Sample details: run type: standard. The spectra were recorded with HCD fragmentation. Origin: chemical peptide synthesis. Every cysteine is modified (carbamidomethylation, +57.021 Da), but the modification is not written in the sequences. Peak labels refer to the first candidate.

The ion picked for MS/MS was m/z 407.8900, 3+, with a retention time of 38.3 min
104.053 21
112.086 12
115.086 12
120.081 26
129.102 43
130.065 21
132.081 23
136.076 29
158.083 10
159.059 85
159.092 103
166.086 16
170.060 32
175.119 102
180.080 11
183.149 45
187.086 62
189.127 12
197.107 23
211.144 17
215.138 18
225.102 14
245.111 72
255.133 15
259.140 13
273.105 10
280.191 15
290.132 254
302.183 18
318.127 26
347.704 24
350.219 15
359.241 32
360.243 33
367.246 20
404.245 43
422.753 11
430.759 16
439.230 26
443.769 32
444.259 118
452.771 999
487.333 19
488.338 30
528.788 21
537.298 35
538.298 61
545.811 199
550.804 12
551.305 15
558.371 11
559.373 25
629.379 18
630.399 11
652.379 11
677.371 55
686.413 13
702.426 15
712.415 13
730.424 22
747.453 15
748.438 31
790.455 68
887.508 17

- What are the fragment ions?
  175.12  y1
439.23  y3
538.30  y4
347.70  y5 2+
404.25  y6 2+
452.77  y7 2+
302.18  y7 3+
545.81  y8 2+
318.13  b2
259.14  y2-NH3
677.37  y5-NH3
790.46  y6-NH3
887.51  y7-NH3
443.77  y7-H2O 2+
444.26  y7-NH3 2+
537.30  y8-NH3 2+
290.13  a2
183.15  int(PL-CO)
211.14  int(PL)
367.25  int(PLR)
629.38  int(PLRVY)
730.42  int(PLRVYT)
104.05  M immonium
112.09  R-NH3 immonium
136.08  Y immonium
159.09  W immonium

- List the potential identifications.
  {"MWPLRVYTR": "99%"}